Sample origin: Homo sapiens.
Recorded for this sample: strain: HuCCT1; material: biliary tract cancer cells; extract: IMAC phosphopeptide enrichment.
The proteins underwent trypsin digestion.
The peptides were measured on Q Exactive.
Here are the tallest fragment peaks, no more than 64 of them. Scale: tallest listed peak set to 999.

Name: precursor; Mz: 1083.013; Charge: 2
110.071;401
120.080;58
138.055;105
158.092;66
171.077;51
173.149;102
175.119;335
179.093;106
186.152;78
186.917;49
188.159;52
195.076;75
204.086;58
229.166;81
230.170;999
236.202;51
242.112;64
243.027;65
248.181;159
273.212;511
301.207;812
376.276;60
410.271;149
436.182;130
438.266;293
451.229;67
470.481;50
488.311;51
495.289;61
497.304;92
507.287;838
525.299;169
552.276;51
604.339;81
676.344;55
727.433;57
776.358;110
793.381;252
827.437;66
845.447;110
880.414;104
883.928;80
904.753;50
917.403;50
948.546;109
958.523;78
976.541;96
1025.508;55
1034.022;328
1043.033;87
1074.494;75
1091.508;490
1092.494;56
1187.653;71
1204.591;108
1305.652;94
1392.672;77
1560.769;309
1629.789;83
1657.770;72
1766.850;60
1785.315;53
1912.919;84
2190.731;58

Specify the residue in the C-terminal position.
Arginine, symbol R.

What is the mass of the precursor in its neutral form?
M = (m/z − 1.00728) × 2 = 2164.011 Da.

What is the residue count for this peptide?
Its length is 18 residues.

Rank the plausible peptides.
[TMT6plex]-AHS[Phospho]PASTLPNSPGSTFER [firm, 98%]

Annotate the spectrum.
- whole tag, 230.17
- b3-H3PO4+, 507.29
- b1+, 301.21
- a1+, 273.21
- y10+, 1091.51
- imm H, 110.07
- y1+, 175.12
- prec-H3PO4++, 1034.02
- y15+, 1560.77
- b2+, 438.27
- y7+, 793.38
- a2+, 410.27
- y7-NH3+, 776.36
- y11+, 1204.59
- y8+, 880.41
- b8-H3PO4+, 976.54
- y12+, 1305.65
- y16-H3PO4+, 1629.79
- b4-H3PO4+, 604.34
- y17-H3PO4++, 883.93
- y13+, 1392.67
- prec-NH3++, 1074.49
- y3+, 451.23
- y1-NH3+, 158.09
- internal-SPG, 242.11
- y17-H3PO4+, 1766.85
- imm F, 120.08
- y4+, 552.28

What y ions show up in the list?
y1, y3, y4, y7, y8, y10, y11, y12, y13 and y15.

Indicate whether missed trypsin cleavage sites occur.
No missed cleavages.

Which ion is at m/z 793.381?
Assignment for m/z 793.381: y7+, i.e. the last 7 residues (PGSTFER), charge 1+.

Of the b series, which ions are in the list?
b1 and b2.